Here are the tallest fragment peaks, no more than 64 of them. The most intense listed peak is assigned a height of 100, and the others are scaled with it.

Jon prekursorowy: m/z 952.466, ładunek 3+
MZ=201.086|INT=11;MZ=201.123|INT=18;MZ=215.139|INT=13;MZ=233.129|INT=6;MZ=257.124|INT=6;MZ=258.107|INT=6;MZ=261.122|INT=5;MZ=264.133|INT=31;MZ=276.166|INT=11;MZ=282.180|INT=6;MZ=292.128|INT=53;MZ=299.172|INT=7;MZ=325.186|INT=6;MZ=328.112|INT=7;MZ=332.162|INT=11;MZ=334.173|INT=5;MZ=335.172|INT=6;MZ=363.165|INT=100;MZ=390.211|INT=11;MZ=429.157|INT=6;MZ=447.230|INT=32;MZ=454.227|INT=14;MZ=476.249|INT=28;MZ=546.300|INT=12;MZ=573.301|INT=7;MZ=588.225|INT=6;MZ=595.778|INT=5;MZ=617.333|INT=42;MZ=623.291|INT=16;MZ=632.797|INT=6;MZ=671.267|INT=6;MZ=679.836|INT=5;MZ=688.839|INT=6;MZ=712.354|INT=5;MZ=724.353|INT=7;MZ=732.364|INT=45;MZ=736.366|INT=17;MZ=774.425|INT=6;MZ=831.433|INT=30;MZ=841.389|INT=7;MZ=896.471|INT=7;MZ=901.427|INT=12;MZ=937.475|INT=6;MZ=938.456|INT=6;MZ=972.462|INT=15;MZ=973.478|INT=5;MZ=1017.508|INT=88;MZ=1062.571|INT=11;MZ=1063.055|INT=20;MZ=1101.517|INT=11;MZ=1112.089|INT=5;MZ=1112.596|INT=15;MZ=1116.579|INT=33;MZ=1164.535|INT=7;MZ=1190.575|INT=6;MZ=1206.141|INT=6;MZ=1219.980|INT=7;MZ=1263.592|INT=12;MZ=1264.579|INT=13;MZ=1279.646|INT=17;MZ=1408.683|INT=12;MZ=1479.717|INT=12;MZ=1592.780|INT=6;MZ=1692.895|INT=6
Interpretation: (cam)-YAALPYPDDTVLAEYVWVDAVGNTR
Estimated confidence: leaning, 70%
Could also be: none close
Neutral mass: 2854.376 Da
Assigned peaks: 201.086 int(AE), 201.123 int(TV), 233.129 int(PY-CO), 261.122 int(PY), 264.133 a(2), 276.166 y(2), 282.180 int(ALP), 292.128 b(2), 328.112 int(PDD), 335.172 a(3), 363.165 b(3), 390.211 y(3), 447.230 y(4), 476.249 b(4), 546.300 y(5), 573.301 b(5), 588.225 int(PYPDD), 617.333 y(6), 732.364 y(7), 736.366 b(6), 831.433 y(8), 1017.508 y(9), 1116.579 y(10), 1164.535 b(10), 1190.575 y(21)^2, 1263.592 b(11), 1279.646 y(11), 1408.683 y(12), 1479.717 y(13)

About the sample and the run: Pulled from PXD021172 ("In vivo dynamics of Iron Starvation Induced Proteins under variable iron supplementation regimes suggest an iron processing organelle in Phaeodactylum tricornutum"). The material is from Phaeodactylum tricornutum. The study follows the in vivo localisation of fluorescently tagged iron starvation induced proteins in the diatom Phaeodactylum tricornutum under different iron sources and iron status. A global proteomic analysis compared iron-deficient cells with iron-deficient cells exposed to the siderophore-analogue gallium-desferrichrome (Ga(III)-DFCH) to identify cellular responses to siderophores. Experimental condition: material: cells. The protease used was trypsin. The mass spectrometer was Q Exactive Plus.